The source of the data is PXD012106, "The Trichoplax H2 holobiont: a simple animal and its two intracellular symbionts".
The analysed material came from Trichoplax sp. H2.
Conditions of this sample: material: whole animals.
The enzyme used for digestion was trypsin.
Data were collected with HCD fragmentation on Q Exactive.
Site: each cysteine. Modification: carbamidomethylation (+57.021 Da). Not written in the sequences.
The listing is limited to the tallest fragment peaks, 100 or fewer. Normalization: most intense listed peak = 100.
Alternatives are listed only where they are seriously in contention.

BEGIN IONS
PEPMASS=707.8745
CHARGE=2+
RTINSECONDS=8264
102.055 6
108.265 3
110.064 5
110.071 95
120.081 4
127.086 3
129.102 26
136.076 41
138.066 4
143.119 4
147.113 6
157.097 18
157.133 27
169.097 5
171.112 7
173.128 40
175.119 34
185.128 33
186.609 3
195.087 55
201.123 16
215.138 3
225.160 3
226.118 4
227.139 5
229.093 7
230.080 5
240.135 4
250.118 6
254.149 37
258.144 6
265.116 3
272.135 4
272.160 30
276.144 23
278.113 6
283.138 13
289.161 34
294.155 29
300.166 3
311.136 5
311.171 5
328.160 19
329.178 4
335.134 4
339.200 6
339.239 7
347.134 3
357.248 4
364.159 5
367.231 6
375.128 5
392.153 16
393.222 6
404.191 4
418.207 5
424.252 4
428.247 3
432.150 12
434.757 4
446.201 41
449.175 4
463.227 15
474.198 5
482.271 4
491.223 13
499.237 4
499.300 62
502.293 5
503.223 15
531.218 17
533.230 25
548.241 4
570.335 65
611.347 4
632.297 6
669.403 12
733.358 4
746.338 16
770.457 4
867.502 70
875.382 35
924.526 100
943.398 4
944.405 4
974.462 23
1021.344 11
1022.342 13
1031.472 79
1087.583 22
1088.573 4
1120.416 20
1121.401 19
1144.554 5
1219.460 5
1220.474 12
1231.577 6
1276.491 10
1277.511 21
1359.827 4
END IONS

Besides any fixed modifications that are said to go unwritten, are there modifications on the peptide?
No.

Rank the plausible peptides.
1) VGGNYGPTVAPLNR: high

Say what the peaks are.
924.526 is y9+, 867.502 is y8+, 570.335 is y5+, 499.300 is y4+, 136.076 is imm(Y), 254.149 is int. TVA-H2O, 175.119 is y1+, 289.161 is y2+, 272.160 is int. TVA, 129.102 is a2+, 1087.583 is y10+, 328.160 is b4+, 157.097 is b2+, 531.218 is b6-NH3+, 392.153 is int. GGNY, 746.338 is b8+, 463.227 is a5+, 491.223 is b5+, 669.403 is y6+, 229.093 is int. GGN, 311.136 is b4-NH3+, 474.198 is b5-NH3+, 272.135 is y2-NH3+, 482.271 is y4-NH3+, 770.457 is y7+, 548.241 is b6+, 335.134 is int. GNY, 300.166 is a4+

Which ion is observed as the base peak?
At m/z 924.526 the ion is y9+, which denotes the last 9 residues (GPTVAPLNR), charge 1+.